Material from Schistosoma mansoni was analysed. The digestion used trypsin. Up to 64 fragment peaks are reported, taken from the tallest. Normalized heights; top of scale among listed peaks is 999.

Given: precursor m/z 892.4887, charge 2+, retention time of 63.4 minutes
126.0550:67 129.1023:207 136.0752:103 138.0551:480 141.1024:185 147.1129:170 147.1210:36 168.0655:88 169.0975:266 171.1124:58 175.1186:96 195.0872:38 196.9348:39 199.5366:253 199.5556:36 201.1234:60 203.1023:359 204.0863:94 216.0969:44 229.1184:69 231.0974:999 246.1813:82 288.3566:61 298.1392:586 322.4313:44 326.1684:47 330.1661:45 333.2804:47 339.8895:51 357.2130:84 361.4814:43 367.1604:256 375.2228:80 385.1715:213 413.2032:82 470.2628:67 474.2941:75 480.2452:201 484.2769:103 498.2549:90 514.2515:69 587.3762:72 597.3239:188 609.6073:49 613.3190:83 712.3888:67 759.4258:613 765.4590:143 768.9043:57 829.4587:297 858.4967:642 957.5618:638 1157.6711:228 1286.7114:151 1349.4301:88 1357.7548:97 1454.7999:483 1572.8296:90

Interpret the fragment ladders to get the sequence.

A precursor at m/z 892.4887 with charge 2+ means a neutral mass of 1782.963 Da.

Series: y; read from: C-terminus; start: water plus a proton (19.018):
y1 147.1129: +128.0951 = K
y2 246.1813: +99.0684 = V
y3 375.2228: +129.0415 = E
y4 474.2941: +99.0713 = V
y5 587.3762: +113.0821 = L/I
y7 759.4258: +172.0496 = a gap that fits D + G (order open)
y8 858.4967: +99.0709 = V
y9 957.5618: +99.0651 = V
y11 1157.6711: +200.1093 = a gap that fits L/I + S, or T + V (order open)
y12 1286.7114: +129.0403 = E
y13 1357.7548: +71.0434 = A
y14 1454.7999: +97.0451 = P
The gap from the last y ion to the whole peptide (MH+) is 329.17, which corresponds to an unresolved gap

b ladder (N-terminus first), start = proton (1.007):
b2 231.0974: +230.0901 = a gap that fits E + T, or M + V (order open)
b3 330.1661: +99.0687 = V
b5 498.2549: +168.0888 = a gap that fits A + P (order open)

That gives [230.0901 Da]VPAE[200.1093 Da]VV[172.0496 Da]LVEVK; these steps do not settle the rest. L = Leu or Ile.

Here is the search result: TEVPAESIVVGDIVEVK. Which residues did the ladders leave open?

TE accounts for the 230.0901 gap (calc. 230.090).
SI accounts for the 200.1093 gap (calc. 200.116).
GD accounts for the 172.0496 gap (calc. 172.048).
Its calculated mass is 1782.961 Da, and the precursor gives 1782.963.

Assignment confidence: 99%
What each peak is: y1-H2O 129.1023, internal PA-CO 141.1024, y1 147.1129, internal PA 169.0975, internal SI 201.1234, a2 203.1023, internal EV 229.1184, b2 231.0974, y2 246.1813, internal PAE 298.1392, internal EVP 326.1684, b3 330.1661, y3-H2O 357.2130, y3 375.2228, internal PAES 385.1715, a5 470.2628, y4 474.2941, b5-H2O 480.2452, b5 498.2549, y5 587.3762, internal PAESIV 597.3239, y7 759.4258, y8 858.4967, y9 957.5618, y11 1157.6711, y12 1286.7114, y13 1357.7548, y14 1454.7999